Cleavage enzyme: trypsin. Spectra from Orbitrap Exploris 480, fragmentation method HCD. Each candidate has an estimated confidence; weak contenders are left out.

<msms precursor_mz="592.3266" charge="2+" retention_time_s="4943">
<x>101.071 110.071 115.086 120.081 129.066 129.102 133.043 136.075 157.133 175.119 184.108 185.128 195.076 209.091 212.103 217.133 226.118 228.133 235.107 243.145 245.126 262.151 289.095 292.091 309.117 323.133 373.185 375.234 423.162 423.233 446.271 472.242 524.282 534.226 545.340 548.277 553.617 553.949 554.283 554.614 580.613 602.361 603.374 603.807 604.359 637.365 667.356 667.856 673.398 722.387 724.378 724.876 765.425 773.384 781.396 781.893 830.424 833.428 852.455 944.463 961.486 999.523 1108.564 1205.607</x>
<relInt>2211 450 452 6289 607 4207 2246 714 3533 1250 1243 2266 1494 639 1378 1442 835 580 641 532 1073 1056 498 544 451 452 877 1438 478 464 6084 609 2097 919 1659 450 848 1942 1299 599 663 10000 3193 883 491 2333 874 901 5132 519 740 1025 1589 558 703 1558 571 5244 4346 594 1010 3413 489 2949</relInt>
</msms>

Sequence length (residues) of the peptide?
It has 10 residues.

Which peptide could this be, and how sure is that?
ALFSQITTRF, 0.99

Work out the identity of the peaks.
423.23  y3
524.28  y4
637.37  y5
765.43  y6
852.46  y7
999.52  y8
185.13  b2
157.13  a2
101.07  imm(Q)
120.08  imm(F)

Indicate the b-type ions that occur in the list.
b2.

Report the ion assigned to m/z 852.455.
The ion at m/z 852.455 is y7, corresponding to the last 7 residues (SQITTRF), charge 1+.